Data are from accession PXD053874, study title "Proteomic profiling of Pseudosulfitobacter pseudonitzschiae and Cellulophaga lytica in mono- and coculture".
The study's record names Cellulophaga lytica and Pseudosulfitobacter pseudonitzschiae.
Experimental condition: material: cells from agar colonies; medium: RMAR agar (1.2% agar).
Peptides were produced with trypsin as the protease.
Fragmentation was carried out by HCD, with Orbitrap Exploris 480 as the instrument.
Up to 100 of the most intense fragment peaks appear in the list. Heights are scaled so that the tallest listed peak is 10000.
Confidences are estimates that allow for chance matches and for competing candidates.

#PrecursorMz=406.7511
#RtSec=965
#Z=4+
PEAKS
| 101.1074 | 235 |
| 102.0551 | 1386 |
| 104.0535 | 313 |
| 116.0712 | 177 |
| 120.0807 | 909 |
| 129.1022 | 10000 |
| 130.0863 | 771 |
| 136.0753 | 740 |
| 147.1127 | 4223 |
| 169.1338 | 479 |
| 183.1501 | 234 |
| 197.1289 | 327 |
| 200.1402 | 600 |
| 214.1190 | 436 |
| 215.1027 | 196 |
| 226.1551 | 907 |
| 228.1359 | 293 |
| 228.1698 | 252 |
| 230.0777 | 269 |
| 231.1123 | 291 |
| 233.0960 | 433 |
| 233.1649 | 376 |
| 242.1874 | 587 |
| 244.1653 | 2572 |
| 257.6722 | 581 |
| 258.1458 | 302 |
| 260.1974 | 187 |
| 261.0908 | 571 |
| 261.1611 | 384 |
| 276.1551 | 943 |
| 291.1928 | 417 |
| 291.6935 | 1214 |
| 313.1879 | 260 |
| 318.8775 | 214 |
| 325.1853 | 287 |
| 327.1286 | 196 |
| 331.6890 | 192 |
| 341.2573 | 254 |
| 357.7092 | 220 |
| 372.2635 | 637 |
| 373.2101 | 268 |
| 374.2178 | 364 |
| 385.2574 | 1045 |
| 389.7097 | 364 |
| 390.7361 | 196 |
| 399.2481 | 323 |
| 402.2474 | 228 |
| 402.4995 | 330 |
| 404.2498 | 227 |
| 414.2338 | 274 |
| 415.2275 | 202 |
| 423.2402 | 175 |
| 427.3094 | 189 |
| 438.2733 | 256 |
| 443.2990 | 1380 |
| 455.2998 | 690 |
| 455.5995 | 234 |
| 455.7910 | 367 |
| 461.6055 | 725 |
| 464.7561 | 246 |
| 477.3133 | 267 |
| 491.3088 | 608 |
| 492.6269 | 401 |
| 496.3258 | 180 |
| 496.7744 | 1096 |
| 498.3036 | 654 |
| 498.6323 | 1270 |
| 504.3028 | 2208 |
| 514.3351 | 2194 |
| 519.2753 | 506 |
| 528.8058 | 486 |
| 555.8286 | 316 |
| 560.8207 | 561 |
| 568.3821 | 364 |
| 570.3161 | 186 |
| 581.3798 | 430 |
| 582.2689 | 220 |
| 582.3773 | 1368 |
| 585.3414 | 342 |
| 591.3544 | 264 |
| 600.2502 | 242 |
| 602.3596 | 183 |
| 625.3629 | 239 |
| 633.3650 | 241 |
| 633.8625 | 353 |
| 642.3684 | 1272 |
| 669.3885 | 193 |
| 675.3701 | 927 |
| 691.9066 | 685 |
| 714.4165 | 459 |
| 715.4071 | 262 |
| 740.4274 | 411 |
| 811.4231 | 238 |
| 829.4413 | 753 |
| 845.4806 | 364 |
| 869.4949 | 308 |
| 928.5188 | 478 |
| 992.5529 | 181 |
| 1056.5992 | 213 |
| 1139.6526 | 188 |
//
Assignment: IKVNIKVDAEAAKPK (confidence 0.99)
Modifications: none; Elemental formula: C73H130N20O21; Theoretical neutral mass: 1622.9719 Da; Mass error: +2.1 ppm; Explained intensity: 64%; Cleavages seen: 14 of 14; Taxon: Cellulophaga lytica
What each peak is:
| m/z | ion |
|---|---|
| 101.1074 | immonium K |
| 102.0551 | immonium E |
| 129.1022 | y1-H2O |
| 130.0863 | y1-NH3 |
| 147.1127 | y1 |
| 200.1402 | int. AK |
| 214.1190 | int. VN |
| 215.1027 | int. VD |
| 226.1551 | y2-H2O |
| 228.1359 | int. NI |
| 228.1698 | int. KV |
| 242.1874 | b2 |
| 244.1653 | y2 |
| 257.6722 | y5^2 |
| 313.1879 | y6-H2O^2 |
| 341.2573 | b3 |
| 357.7092 | y7^2 |
| 372.2635 | y3 |
| 402.2474 | precursor-H2O^4 |
| 402.4995 | precursor-NH3^4 |
| 414.2338 | int. KVDA |
| 415.2275 | y8^2 |
| 438.2733 | b4-NH3 |
| 443.2990 | y4 |
| 455.2998 | b4 |
| 455.7910 | b8^2 |
| 461.6055 | y13^3 |
| 464.7561 | y9^2 |
| 491.3088 | b9^2 |
| 504.3028 | y14^3 |
| 514.3351 | y5 |
| 528.8058 | y10^2 |
| 555.8286 | b10^2 |
| 568.3821 | b5 |
| 585.3414 | y11^2 |
| 591.3544 | b11^2 |
| 625.3629 | y6-H2O |
| 633.3650 | y12-H2O^2 |
| 633.8625 | y12-NH3^2 |
| 642.3684 | y12^2 |
| 691.9066 | y13^2 |
| 714.4165 | y7 |
| 811.4231 | y8-H2O |
| 829.4413 | y8 |
| 928.5188 | y9 |
| 1056.5992 | y10 |
Probable second peptide in the scan: GGDPVPLR (2+, m/z 405.73): b3 230.0777, b4 327.1286, y3 385.2574, y5 581.3798